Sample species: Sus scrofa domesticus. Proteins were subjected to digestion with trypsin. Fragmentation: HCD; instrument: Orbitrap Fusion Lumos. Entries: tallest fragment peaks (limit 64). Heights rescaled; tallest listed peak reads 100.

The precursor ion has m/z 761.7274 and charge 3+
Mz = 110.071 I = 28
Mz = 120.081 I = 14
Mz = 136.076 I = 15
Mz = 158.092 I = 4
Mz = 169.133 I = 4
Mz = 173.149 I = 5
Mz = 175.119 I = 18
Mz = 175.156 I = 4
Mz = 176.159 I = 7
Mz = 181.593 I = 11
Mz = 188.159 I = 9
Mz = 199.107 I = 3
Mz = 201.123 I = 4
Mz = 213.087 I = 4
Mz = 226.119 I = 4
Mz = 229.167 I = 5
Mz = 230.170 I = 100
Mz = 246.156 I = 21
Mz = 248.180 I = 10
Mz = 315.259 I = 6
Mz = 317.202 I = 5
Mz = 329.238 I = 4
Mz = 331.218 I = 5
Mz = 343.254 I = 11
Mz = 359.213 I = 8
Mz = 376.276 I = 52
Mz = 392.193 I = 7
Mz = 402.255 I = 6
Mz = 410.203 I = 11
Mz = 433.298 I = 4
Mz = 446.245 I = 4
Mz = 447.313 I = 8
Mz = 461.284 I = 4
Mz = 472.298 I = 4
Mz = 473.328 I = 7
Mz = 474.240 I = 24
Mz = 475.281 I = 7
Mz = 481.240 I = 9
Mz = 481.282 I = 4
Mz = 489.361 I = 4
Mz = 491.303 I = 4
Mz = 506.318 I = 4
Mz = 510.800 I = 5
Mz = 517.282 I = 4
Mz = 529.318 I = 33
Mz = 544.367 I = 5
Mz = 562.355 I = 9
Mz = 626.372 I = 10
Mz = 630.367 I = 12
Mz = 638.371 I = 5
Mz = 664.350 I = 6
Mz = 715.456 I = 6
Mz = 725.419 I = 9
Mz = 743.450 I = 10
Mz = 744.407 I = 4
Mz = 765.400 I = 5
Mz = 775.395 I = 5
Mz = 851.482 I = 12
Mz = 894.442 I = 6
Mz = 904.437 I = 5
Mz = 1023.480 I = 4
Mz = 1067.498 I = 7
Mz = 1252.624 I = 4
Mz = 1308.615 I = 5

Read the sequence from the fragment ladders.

Precursor at m/z 761.7274 and 3+, hence neutral mass 2282.160 Da.

y series, read from the C-terminus, starting from water plus a proton (19.018):
y1 376.276: +357.258 = K(+229.16)
y2 562.355: +186.079 = W
y3 725.419: +163.064 = Y
The whole peptide (MH+) lies 1557.75 above the last y ion, matching an unresolved gap

Beginning at a proton (1.007), read the b ions from the N-terminus:
b1 317.202: +316.195 = S with the terminal +229.16
b2 446.245: +129.043 = E
b3 517.282: +71.037 = A
b4 664.350: +147.068 = F
b5 765.400: +101.050 = T
b6 894.442: +129.042 = E
b7 1023.480: +129.038 = E
b? 1308.615: +285.135 = maybe E + R, or V + W; order not shown

The complement of y 725.419 lies 250.14 from b 1308.615: maybe H + L/I; order not shown

Result: (+229.16)-SEAFTEE[285.135 Da][250.14 Da]YWK(+229.16), incomplete where a mass is shown.

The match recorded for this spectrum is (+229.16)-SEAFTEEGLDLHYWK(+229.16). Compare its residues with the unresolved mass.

Gap 285.135 -> GLD (285.132)
Gap 250.14 -> LH (250.143)
Its calculated mass is 2282.162 Da, and the precursor gives 2282.160.

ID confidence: almost certain
Ions assigned: 230.170 intact tag | 376.276 y1 | 110.071 imm H | 136.076 imm Y | 120.081 imm F | 562.355 y2 | 725.419 y3 | 664.350 b4 | 894.442 b6 | 1308.615 b10 | 317.202 b1 | 765.400 b5 | 517.282 b3 | 446.245 b2 | 1023.480 b7